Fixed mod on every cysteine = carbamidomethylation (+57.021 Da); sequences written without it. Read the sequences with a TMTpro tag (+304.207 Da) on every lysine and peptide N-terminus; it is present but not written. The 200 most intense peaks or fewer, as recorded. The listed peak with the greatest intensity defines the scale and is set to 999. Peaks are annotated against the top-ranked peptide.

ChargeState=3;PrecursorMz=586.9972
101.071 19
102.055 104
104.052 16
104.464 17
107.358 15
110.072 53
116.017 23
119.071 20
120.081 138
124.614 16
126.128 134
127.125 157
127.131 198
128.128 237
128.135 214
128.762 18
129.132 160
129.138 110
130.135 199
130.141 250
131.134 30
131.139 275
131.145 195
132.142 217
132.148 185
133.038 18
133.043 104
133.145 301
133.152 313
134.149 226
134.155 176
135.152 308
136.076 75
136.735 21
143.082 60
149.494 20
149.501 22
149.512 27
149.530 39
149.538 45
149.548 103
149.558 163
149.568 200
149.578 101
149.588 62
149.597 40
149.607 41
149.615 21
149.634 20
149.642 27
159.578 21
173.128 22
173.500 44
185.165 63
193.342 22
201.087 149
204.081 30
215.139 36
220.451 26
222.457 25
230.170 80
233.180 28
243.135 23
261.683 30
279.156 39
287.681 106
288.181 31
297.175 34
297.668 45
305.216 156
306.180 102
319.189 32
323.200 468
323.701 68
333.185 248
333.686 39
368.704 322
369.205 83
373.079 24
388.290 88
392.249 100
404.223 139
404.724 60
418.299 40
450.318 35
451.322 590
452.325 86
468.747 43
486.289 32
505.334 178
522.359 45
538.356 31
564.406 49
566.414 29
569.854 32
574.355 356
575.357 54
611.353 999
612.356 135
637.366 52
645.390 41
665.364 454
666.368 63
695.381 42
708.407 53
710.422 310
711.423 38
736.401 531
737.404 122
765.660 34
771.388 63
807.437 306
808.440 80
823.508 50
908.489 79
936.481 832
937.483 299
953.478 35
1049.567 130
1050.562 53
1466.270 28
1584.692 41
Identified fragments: E immonium at 102.055, reporter ion at 126.128, reporter ion at 127.125, reporter ion at 127.131, reporter ion at 128.128, reporter ion at 128.135, reporter ion at 129.132, reporter ion at 129.138, reporter ion at 130.135, reporter ion at 130.141, reporter ion at 131.134, reporter ion at 131.139, reporter ion at 131.145, reporter ion at 132.142, reporter ion at 132.148, C(cam) immonium at 133.043, reporter ion at 133.145, reporter ion at 133.152, reporter ion at 134.149, reporter ion at 134.155, reporter ion at 135.152, int. AA at 143.082, int. AE at 201.087, int. EL-CO at 215.139, int. EL at 243.135, y2-NH3(2+) at 297.668, tag ion at 305.216, y2(2+) at 306.180, b1 at 392.249, y1 at 451.322, y1 M+1 at 452.325, b2 at 505.334, y2 at 611.353, y2 M+1 at 612.356, a3 at 637.366, b3 at 665.364, b3 M+1 at 666.368, a4 at 708.407, y3 at 710.422, y3 M+1 at 711.423, b4 at 736.401, b4 M+1 at 737.404, b5 at 807.437, b5 M+1 at 808.440, y4 at 823.508, a6 at 908.489, b6 at 936.481, b6 M+1 at 937.483, b7 at 1049.567, b7 M+1 at 1050.562
Candidates, best first: {"SLCAAELVCK": 0.99}
PTMs: only the fixed ones; Molecular formula: C63[13C]14H133N15[15N]4O22S2; Theoretical neutral mass: 1757.9665 Da; Intensity explained: 69%; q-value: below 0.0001

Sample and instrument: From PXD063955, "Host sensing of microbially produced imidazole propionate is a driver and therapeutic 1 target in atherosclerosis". The biological source of the sample is Mus musculus. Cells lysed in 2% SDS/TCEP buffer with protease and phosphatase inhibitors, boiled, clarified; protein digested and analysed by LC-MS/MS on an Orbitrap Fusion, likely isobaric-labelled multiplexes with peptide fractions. The digesting enzyme was trypsin. Instrument: Orbitrap Fusion, HCD.